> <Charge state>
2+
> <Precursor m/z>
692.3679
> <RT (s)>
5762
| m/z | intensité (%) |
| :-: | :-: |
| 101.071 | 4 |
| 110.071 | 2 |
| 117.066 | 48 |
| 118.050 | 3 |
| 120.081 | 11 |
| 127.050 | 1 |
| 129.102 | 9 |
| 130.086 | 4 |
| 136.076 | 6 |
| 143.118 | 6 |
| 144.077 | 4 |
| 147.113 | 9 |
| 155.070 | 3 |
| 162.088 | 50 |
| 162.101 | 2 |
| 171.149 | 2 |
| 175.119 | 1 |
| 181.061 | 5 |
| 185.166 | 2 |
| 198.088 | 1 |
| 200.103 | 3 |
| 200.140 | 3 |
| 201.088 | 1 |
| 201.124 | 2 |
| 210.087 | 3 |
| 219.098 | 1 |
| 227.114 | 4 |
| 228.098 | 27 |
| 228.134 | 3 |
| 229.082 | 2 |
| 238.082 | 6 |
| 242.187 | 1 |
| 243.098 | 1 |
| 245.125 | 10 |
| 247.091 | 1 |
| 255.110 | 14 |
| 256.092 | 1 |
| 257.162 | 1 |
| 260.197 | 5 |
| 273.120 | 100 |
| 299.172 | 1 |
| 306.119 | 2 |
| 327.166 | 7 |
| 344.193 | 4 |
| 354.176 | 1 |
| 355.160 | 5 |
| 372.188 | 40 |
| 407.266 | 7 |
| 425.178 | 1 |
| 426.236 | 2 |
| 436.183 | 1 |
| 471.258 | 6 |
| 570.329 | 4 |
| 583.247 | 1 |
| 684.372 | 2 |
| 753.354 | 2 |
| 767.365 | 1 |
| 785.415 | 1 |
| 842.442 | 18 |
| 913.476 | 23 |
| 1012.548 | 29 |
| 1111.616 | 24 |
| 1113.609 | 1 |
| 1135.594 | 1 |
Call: (+57.02)-SQVVAGTNYFIK, probability 0.70; or other, probability 0.30
Observed mass: 1382.721 Da
Peak labels: 101.07 immonium Q, 117.07 a1, 120.08 immonium F, 129.10 y1-H2O, 130.09 y1-NH3, 136.08 immonium Y, 147.11 y1, 200.14 int QV-CO, 228.13 int QV, 242.19 y2-H2O, 245.13 a2, 255.11 b2-H2O, 256.09 b2-NH3, 260.20 y2, 273.12 b2, 344.19 a3, 354.18 b3-H2O, 355.16 b3-NH3, 372.19 b3, 407.27 y3, 436.18 int GTNY, 471.26 b4, 570.33 y4, 684.37 y5, 785.42 y6, 842.44 y7, 913.48 y8, 1012.55 y9, 1111.62 y10

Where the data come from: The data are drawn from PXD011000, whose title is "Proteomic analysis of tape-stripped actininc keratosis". The sample material stems from Homo sapiens. Tape-stripped stratum corneum; RapiGest extraction with sonication and heating, TCEP reduction, iodoacetamide alkylation, trypsin digestion, Oasis HLB desalting; label-free LC-MS/MS on Q Exactive. Recorded for this sample: material: skin stratum corneum (tape strip); clinical group: normal skin. Proteins were proteolysed with trypsin. Instrument: Q Exactive; fragmentation: HCD.